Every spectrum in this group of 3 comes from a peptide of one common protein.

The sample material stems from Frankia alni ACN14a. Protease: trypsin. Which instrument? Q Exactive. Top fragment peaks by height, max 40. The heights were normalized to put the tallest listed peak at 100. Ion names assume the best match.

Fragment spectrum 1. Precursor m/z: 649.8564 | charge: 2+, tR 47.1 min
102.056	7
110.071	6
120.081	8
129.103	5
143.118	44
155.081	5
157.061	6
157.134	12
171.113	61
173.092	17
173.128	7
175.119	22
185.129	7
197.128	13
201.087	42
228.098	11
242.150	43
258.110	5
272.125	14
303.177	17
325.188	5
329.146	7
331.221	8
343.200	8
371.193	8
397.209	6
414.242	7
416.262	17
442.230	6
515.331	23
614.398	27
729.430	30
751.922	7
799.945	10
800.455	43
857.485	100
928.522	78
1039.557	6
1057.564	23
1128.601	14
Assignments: y9+ (857.49), y10+ (928.52), b2+ (171.11), a2+ (143.12), b3+ (242.15), int(AE) (201.09), y7+ (729.43), y6+ (614.40), y11+ (1057.56), y5+ (515.33), y1+ (175.12), y4+ (416.26), int(AE-CO) (173.09), y3+ (303.18), int(AEA) (272.13), y12+ (1128.60), int(LA-CO) (157.13), b4+ (371.19), a4+ (343.20), int(LA) (185.13), imm(E) (102.06), int(AEAG) (329.15), b5+ (442.23), y11-H2O+ (1039.56), int(EAG) (258.11)
Sequence: GLAEAGADVVLGAR, 99%

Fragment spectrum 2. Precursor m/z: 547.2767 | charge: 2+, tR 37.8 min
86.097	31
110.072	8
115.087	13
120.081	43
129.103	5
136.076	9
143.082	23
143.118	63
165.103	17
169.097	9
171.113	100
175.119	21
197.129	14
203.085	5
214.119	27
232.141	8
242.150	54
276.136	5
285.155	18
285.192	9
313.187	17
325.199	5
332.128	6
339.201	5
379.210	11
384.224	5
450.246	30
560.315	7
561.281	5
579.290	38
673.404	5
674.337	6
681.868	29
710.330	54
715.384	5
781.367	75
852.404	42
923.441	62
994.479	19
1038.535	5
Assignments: b2+ (171.11), y7+ (781.37), a2+ (143.12), y9+ (923.44), b3+ (242.15), y6+ (710.33), imm(F) (120.08), y8+ (852.40), y5+ (579.29), y4+ (450.25), int(AAA) (214.12), int(AA) (143.08), y1+ (175.12), y10+ (994.48), int(AAAA) (285.16), b4+ (313.19), int(AA-CO) (115.09), y3+ (379.21), a4+ (285.19), y2+ (232.14), int(AME) (332.13), b5+ (384.22), int(AFG) (276.14), int(AM) (203.09), y5-H2O+ (561.28)
Sequence: VAAAAMEAFGR, 99%

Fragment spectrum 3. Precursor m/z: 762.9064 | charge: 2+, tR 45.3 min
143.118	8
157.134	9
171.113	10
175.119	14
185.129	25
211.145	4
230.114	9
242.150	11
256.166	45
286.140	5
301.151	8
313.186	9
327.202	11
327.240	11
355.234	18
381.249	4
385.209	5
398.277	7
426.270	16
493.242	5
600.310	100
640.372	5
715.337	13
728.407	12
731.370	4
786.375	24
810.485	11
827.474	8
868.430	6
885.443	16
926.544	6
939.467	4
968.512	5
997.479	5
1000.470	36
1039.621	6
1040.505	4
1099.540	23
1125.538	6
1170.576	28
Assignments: y6+ (600.31), b3+ (256.17), y10+ (1000.47), y12+ (1170.58), b2+ (185.13), y8+ (786.38), y11+ (1099.54), b4+ (355.23), y9+ (885.44), b5+ (426.27), y1+ (175.12), y7+ (715.34), int(AVA) (242.15), a4+ (327.24), int(AV) (171.11), a2+ (157.13), int(AV-CO) (143.12), a5+ (398.28), b7+ (640.37), int(VAVD) (385.21), int(AVD) (286.14)
Sequence: ALAVAVDVADPAGAER, 99%

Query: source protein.
Dehydrogenase (FRAAL0762, Q0RSM7).

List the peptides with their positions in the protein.
GLAEAGADVVLGAR (93-106), ALAVAVDVADPAGAER (125-140), VAAAAMEAFGR (141-151).

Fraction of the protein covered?
Covered: 41 of 316 residues = 13%.